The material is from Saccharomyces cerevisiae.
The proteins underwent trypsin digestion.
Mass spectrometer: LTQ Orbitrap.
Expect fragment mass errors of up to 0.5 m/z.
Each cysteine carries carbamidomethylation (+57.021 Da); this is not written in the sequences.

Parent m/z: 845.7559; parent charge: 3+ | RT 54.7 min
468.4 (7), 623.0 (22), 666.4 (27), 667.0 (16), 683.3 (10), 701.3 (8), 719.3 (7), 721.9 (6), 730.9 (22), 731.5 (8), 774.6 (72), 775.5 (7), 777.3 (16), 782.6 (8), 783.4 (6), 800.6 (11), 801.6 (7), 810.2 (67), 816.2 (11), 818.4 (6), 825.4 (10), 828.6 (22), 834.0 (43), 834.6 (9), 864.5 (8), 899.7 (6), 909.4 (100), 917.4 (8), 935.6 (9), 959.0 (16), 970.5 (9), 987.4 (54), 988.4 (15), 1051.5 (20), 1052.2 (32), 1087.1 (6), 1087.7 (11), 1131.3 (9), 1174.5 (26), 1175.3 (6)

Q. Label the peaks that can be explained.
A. y8 864.5, y9 +A 935.6, y12²⁺ +PVI 623.0, y13²⁺ +S 666.4, y14²⁺ +E 730.9, y15²⁺ +S 774.6, y16²⁺ +A 810.2, y18²⁺ +VV 909.4, y19²⁺ +V 959.0, y20²⁺ +G 987.4, y21²⁺ +E 1051.5, y22²⁺ +A 1087.1, y24²⁺ +SS 1174.5, b8 719.3, b9 +V 818.4, b10 +V 917.4, y14-H2O²⁺ 721.9, b8-H2O 701.3, b11-H2O 970.5

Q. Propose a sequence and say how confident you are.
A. TSSSAEGVVVASESPVIAPHGSSHSR
How sure: near certain

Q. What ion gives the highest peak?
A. At m/z 909.4 the ion is y18²⁺, which denotes the last 18 residues (VVASESPVIAPHGSSHSR), charge 2+.

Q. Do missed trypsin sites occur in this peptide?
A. Zero missed sites.